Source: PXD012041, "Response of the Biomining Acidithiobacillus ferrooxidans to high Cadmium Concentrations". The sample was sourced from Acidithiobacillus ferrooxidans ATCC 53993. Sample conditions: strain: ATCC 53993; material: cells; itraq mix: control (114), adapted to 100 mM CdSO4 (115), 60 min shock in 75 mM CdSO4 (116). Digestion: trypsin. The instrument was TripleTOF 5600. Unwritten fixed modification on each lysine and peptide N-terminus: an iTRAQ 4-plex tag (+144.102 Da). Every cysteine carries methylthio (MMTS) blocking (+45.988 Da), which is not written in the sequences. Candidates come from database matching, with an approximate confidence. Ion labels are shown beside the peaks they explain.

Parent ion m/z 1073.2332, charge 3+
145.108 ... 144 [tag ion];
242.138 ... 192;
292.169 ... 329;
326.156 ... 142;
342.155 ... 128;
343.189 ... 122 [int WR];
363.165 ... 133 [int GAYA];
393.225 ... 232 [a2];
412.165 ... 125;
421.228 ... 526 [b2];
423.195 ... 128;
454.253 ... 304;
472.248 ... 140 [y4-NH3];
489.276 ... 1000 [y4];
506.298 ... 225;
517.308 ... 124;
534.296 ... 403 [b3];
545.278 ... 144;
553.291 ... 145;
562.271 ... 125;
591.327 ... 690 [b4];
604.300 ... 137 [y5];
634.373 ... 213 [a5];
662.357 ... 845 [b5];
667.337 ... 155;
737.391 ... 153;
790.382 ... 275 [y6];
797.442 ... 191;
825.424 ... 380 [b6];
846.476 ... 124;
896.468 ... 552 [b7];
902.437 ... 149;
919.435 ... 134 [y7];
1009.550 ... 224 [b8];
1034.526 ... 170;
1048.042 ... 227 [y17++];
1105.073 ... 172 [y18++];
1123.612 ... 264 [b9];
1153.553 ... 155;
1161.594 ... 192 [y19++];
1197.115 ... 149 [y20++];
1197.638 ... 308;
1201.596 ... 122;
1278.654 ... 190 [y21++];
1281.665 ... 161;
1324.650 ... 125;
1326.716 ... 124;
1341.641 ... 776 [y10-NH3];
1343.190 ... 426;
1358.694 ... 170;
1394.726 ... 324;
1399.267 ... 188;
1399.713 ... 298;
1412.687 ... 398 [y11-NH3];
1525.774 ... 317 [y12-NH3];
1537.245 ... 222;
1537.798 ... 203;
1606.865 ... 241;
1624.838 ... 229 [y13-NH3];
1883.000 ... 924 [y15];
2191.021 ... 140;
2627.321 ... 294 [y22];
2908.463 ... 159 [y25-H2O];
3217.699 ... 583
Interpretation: FELGAYALNPDIQVIAPWREWDLNSR, probability 99%
Elemental formula: C146[13C]3H221N38[15N]O41 | Calculated monoisotopic mass: 3216.6478 Da | Precursor error: +9.3 ppm | Explained intensity: 60% | From protein: Argininosuccinate synthase (argG, A0A2W1KJF1) | Protein positions: 127-152 | Protein's organism: Acidithiobacillus ferrooxidans | Neutral mass: 3216.678 Da